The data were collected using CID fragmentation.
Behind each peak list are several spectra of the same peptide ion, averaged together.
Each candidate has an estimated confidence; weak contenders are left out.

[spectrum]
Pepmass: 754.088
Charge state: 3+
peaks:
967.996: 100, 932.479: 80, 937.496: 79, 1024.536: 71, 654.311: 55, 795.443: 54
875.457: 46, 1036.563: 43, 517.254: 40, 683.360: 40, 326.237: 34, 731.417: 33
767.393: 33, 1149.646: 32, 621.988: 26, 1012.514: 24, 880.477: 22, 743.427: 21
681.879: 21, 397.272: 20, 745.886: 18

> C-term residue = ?
Lysine (K)

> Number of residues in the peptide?
Residue count: 22.

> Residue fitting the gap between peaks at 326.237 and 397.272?
The separation is 71.035, consistent with alanine (A) at residue mass 71.037.

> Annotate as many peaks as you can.
517.254 = y_5, 654.311 = y_6 +H, 767.393 = y_7 +L, 880.477 = y_8 +L, 937.496 = y_9 +G, 1036.563 = y_10 +V, 1149.646 = y_11 +L, 681.879 = y_13++ +NV, 731.417 = y_14++ +V, 795.443 = y_16++ +GA, 875.457 = y_17++ +C(cam), 932.479 = y_18++ +N, 967.996 = y_19++ +A, 1024.536 = y_20++ +I, 683.360 = y_20+++, 326.237 = b_3 +IVI, 397.272 = b_4 +A, 1012.514 = b_10

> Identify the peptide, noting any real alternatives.
IVIANC(cam)GAVNVLVGLLHSPDAK
Match probability: 99%